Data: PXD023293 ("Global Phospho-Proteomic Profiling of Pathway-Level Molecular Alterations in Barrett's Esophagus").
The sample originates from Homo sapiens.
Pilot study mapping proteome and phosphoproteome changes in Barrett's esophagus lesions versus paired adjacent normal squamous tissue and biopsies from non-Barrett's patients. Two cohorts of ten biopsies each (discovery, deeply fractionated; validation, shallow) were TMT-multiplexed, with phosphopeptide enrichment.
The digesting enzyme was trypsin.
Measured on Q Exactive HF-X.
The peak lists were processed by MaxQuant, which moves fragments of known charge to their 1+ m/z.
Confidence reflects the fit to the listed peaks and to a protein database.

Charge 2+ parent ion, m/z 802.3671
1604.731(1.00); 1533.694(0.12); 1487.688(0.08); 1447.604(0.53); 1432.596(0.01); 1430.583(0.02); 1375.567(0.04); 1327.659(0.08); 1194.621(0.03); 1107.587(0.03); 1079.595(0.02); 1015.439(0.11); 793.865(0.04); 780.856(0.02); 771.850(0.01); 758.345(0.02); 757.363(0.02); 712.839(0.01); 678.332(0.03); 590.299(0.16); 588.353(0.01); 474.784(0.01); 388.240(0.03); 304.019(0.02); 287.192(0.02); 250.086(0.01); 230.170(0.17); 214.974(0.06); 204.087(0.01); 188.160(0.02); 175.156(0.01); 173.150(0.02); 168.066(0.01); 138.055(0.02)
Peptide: [TMT6plex]-GTSDK[TMT6plex]C[Carbamidomethyl]SC[Carbamidomethyl]C[Carbamidomethyl]A
Estimated probability: 90%
Precursor mass error: -0.6 ppm; Share of listed intensity explained: 17%; Bond coverage: 6 of 9; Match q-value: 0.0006; Protein match: Metallothionein-1X (MT1X, P80297); Organism: Homo sapiens; Precursor neutral mass: 1602.720 Da
Fragment assignments: tag ion at 230.17, y2 at 250.09, b1 at 287.19, b2 at 388.24, b4 at 590.30, a6 at 1079.60, b6 at 1107.59, b7 at 1194.62